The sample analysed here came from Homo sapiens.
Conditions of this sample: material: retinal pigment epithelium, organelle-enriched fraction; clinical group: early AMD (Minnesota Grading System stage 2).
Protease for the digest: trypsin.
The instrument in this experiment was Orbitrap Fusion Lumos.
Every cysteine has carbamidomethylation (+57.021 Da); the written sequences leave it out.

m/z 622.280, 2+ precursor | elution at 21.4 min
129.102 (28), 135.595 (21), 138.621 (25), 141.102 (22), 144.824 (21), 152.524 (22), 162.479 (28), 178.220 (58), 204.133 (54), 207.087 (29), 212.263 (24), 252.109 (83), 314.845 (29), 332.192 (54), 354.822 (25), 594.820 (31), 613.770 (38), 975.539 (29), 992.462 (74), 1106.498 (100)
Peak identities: y2 +GK 204.133, y3 +Q 332.192, y9 992.462, y10 +N 1106.498, b2 +HN 252.109, y1-H2O 129.102, p-NH3(2+) 613.770
Top candidate: HNSLEDTDQGK
Probability: 0.90
Formula: C49H78N16O22; Cleavages seen: 4 of 10; Taxon: Homo sapiens; Observed mass: 1242.545 Da; Order not shown by the fragments: S3-D8, G10-K11